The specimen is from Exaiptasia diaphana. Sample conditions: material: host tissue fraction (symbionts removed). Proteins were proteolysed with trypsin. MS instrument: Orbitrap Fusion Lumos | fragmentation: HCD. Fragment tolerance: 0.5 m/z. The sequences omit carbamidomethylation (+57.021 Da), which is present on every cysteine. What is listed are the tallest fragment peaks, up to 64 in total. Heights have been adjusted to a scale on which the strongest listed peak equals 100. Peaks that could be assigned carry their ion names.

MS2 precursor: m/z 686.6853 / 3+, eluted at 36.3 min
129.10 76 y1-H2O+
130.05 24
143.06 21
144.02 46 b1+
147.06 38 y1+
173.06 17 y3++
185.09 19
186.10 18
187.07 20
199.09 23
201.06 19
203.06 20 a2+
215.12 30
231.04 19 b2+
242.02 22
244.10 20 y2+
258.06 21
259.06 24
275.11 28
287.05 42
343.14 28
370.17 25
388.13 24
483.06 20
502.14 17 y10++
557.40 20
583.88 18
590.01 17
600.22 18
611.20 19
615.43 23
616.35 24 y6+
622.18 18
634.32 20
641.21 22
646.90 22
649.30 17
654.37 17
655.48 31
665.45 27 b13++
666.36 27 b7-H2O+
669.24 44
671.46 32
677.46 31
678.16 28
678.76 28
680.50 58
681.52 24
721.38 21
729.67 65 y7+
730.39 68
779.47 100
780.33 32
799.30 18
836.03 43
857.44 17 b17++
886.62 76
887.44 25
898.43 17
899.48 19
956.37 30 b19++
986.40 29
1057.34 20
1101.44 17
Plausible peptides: {"(+42.01)-TSGPTTPERSDSAITGLTPK": "secure"}
Modifications: acetylation on the N-terminus; Elemental formula: C86H144N24O34; Monoisotopic mass: 2057.0277 Da; Mass error: +3.1 ppm; Protein: Cytohesin-1 (A0A913YY65); Neutral mass: 2057.034 Da